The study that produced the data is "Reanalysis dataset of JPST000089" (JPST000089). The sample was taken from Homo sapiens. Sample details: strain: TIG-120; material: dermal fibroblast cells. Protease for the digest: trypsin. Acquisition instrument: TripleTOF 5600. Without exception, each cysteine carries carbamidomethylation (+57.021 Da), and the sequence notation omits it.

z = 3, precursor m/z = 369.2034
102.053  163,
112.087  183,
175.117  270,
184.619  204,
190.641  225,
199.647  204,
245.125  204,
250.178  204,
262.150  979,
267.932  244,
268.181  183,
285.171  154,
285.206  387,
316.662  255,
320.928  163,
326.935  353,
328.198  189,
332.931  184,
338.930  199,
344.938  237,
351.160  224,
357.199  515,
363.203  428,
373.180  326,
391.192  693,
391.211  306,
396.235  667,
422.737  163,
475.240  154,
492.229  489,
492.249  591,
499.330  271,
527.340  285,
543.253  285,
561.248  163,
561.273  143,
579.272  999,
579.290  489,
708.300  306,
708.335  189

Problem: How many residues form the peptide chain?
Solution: It has 9 residues.

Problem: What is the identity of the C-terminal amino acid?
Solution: R, arginine.

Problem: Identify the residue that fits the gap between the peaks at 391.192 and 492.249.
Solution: The separation is 101.057, consistent with threonine (T) at residue mass 101.048.

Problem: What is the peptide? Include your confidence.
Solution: RKLESTESR [99%]

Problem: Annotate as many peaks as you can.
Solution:
  175.12 y_1
  262.15 y_2
  391.19 y_3
  492.25 y_4
  579.27 y_5
  285.21 b_2
  199.65 b_3^2+
  527.34 b_4
  422.74 b_7^2+
  245.13 y_2-NH3
  373.18 y_3-H2O
  561.27 y_5-H2O
  268.18 b_2-NH3
  190.64 b_3-H2O^2+
  363.20 p-H2O^3+
  112.09 immonium R-NH3